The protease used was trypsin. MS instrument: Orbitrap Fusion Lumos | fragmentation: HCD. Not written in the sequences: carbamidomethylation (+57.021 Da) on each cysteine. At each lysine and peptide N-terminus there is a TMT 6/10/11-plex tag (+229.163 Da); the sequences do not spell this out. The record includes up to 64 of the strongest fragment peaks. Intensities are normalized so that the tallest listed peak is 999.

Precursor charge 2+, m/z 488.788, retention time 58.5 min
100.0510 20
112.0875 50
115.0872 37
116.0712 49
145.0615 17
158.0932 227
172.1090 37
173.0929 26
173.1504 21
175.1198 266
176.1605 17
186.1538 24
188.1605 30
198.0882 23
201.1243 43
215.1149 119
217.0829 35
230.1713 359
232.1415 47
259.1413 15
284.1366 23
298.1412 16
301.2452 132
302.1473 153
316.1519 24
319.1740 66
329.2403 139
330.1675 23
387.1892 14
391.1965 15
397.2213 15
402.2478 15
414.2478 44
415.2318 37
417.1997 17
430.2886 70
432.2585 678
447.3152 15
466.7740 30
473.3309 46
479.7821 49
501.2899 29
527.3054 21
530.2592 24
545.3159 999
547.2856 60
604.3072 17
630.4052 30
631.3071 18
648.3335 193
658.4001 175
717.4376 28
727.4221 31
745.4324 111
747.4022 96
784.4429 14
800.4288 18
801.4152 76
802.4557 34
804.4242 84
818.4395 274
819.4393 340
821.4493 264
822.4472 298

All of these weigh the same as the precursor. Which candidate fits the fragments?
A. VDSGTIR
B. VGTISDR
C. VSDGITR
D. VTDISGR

Result: D, VTDISGR.

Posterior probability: 99%
Ions assigned: 112.0875 (R-NH3 immonium) | 145.0615 (internal SG) | 158.0932 (y1-NH3) | 175.1198 (y1) | 201.1243 (internal IS) | 215.1149 (y2-NH3) | 217.0829 (internal TD) | 230.1713 (tag ion) | 232.1415 (y2) | 298.1412 (internal DIS-H2O) | 301.2452 (a1) | 302.1473 (y3-NH3) | 316.1519 (internal DIS) | 319.1740 (y3) | 329.2403 (b1) | 330.1675 (internal TDI) | 414.2478 (y4-H2O) | 415.2318 (y4-NH3) | 417.1997 (internal TDIS) | 430.2886 (b2) | 432.2585 (y4) | 479.7821 (p-H2O^2+) | 527.3054 (b3-H2O) | 530.2592 (y5-NH3) | 545.3159 (b3) | 547.2856 (y5) | 630.4052 (a4) | 631.3071 (y6-NH3) | 648.3335 (y6) | 658.4001 (b4) | 717.4376 (a5) | 727.4221 (b5-H2O) | 745.4324 (b5) | 784.4429 (b6-H2O) | 802.4557 (b6)